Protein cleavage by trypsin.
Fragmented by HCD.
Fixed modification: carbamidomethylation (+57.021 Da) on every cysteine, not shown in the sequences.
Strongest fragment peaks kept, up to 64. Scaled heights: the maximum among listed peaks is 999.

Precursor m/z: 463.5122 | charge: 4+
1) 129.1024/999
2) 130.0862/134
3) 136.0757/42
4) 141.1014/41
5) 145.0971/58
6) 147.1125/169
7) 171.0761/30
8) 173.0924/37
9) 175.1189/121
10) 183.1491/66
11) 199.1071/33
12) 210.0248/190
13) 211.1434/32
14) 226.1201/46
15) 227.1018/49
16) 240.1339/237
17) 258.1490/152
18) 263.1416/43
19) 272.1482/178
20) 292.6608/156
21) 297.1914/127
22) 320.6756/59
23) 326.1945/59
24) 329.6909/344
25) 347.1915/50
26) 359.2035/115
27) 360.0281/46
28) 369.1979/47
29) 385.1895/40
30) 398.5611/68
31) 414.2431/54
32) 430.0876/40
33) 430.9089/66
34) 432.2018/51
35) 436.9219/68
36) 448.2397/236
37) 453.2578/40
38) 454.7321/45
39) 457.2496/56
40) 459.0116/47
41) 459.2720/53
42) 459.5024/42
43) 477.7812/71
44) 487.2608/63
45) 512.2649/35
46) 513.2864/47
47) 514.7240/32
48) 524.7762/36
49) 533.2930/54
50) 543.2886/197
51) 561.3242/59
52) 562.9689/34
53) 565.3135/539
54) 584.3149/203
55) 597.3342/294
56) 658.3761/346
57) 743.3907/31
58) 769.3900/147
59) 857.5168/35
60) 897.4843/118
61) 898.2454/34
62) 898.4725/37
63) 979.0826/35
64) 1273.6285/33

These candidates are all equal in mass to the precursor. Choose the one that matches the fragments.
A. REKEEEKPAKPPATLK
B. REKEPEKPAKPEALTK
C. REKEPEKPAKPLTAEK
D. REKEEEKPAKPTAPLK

C. The matched b and y ions number 5 for A, 18 for B, 20 for C and 5 for D.

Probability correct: 99%
Peak assignments: 147.1125 [y1], 347.1915 [y3], 448.2397 [y4], 561.3242 [y5], 658.3761 [y6], 329.6909 [y6 2+], 857.5168 [y8], 477.7812 [y9 2+], 436.9219 [y12 3+], 414.2431 [b3], 543.2886 [b4], 272.1482 [b4 2+], 320.6756 [b5 2+], 769.3900 [b6], 385.1895 [b6 2+], 897.4843 [b7], 533.2930 [b9 2+], 597.3342 [b10 2+], 398.5611 [b10 3+], 430.9089 [b11 3+], 129.1024 [y1-H2O], 130.0862 [y1-NH3], 258.1490 [y2-H2O], 263.1416 [b4-H2O 2+], 524.7762 [b9-NH3 2+], 459.0116 [prec-H2O 4+], 145.0971 [int(TA-CO)], 173.0924 [int(TA)], 183.1491 [int(PL-CO)], 199.1071 [int(EP-CO)], 211.1434 [int(PL)], 227.1018 [int(EP)], 297.1914 [int(KPA)]